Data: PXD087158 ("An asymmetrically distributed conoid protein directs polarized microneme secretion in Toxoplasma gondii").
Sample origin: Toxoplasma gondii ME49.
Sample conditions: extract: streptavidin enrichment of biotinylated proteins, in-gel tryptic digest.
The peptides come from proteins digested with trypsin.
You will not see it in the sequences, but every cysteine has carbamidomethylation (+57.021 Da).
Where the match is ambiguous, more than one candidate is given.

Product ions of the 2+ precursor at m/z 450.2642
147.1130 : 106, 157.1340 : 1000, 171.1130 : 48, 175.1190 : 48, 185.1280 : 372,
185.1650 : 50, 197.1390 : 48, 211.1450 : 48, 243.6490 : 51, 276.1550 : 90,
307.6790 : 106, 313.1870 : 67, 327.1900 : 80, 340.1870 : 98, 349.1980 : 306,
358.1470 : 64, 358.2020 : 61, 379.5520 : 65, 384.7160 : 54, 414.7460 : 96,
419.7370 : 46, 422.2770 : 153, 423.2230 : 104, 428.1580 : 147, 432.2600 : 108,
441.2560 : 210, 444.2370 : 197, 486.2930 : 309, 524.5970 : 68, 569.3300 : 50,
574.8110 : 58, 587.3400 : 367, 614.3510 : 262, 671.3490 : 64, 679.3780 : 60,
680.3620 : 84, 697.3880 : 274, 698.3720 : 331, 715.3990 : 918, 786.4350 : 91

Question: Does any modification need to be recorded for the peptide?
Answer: None to report.

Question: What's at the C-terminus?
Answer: Lysine (K)

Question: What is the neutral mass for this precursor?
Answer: 898.514 Da, which is the difference m/z − 1.00728 multiplied by 2.

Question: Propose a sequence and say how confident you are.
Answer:
#1 AIQTPLEK (confidence 0.99)

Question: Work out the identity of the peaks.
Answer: 157.13 [a2] | 715.40 [y6] | 185.13 [b2] | 587.34 [y5] | 698.37 [y6-NH3] | 486.29 [y4] | 349.20 [y6-H2O²⁺] | 697.39 [y6-H2O] | 441.26 [precursor-H2O²⁺] | 147.11 [y1] | 340.19 [int PLE] | 414.75 [y7²⁺] | 276.16 [y2] | 313.19 [b3] | 358.20 [y6²⁺] | 243.65 [y4²⁺] | 569.33 [y5-H2O] | 211.15 [int PL]

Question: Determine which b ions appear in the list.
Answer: b2 and b3.

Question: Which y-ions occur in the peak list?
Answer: y1, y2, y4, y5, y6 and y7.